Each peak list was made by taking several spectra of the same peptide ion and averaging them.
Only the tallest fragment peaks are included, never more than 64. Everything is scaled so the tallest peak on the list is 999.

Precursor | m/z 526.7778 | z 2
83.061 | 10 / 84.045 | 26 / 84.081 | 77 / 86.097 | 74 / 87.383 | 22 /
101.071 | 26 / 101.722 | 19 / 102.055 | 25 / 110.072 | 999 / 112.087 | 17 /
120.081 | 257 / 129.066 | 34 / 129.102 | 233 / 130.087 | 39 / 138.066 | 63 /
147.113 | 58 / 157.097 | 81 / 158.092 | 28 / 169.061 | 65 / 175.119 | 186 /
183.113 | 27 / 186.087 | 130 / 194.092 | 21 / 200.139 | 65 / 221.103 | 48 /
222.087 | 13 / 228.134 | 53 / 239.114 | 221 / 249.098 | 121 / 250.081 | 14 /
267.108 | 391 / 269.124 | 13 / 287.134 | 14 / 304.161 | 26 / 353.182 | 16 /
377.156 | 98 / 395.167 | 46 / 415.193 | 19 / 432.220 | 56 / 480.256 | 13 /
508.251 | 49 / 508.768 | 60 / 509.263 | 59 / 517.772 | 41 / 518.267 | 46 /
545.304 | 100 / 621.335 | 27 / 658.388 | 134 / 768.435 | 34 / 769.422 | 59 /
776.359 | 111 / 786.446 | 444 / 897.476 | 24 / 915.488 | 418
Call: HEQLLQER
Confidence: very high
Alternative assignments: none in contention
Modified residues: none
Matched intensity: 70%
Organism: Escherichia coli
Fragment ions: 110.072 [Imm-H]; 786.446 [y6]; 915.488 [y7]; 267.108 [b2]; 239.114 [a2]; 175.119 [y1]; 658.388 [y5]; 249.098 [b2-H2O]; 545.304 [y4]; 377.156 [b3-H2O]; 86.097 [Imm-L/I]; 769.422 [y6-NH3]; 432.220 [y3]; 508.251 [b4]; 395.167 [b3]; 518.267 [precursor-NH3++]; 517.772 [precursor-H2O++]; 768.435 [y6-H2O]; 158.092 [y1-NH3]; 621.335 [b5]; 304.161 [y2]; 101.071 [Imm-Q]; 84.045 [Imm-E-H2O]; 102.055 [Imm-E]; 897.476 [y7-H2O]; 415.193 [y3-NH3]; 112.087 [Imm-R-NH3]; 287.134 [y2-NH3]; 480.256 [a4]

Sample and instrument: This sample is of Escherichia coli origin. The experiment used HCD for fragmentation.